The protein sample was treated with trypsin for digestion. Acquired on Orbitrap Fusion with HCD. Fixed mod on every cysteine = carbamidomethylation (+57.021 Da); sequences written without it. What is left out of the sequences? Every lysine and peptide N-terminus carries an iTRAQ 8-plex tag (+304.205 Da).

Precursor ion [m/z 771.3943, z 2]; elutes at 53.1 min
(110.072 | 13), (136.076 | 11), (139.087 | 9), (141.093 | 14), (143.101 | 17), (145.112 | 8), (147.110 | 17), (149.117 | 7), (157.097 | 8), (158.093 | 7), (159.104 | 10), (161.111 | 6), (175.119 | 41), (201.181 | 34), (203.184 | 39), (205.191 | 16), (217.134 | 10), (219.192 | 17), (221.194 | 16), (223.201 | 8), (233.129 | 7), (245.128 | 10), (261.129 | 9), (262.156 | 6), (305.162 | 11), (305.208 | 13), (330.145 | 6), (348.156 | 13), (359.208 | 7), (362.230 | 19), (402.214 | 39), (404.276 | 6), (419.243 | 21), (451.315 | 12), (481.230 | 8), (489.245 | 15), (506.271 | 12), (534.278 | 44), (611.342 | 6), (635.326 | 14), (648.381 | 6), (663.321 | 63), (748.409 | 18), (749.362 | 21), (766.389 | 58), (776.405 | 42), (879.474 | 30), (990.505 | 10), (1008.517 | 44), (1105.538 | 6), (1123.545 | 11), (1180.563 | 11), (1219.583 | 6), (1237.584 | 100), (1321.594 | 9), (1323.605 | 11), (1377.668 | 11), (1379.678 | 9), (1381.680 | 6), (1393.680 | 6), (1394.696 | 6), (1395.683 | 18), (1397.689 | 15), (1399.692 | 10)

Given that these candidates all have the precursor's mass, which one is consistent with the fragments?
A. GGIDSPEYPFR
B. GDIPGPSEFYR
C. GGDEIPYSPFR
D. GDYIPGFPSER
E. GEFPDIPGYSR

It is C, GGDEIPYSPFR.

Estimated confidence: almost certain, 99%
Fragment ions: Imm-Y = 136.076; y1-NH3+ = 158.093; y1+ = 175.119; internal-PF-CO = 217.134; internal-PF = 245.128; y2-NH3+ = 305.162; internal-PYS-H2O = 330.145; internal-PYS = 348.156; b1+ = 362.230; y3-NH3+ = 402.214; y3+ = 419.243; y4-NH3+ = 489.245; y4+ = 506.271; b3+ = 534.278; a4+ = 635.326; b4+ = 663.321; a5+ = 748.409; y6-NH3+ = 749.362; y6+ = 766.389; b5+ = 776.405; y7+ = 879.474; y8-H2O+ = 990.505; y8+ = 1008.517; b8-H2O+ = 1105.538; b8+ = 1123.545; y10+ = 1180.563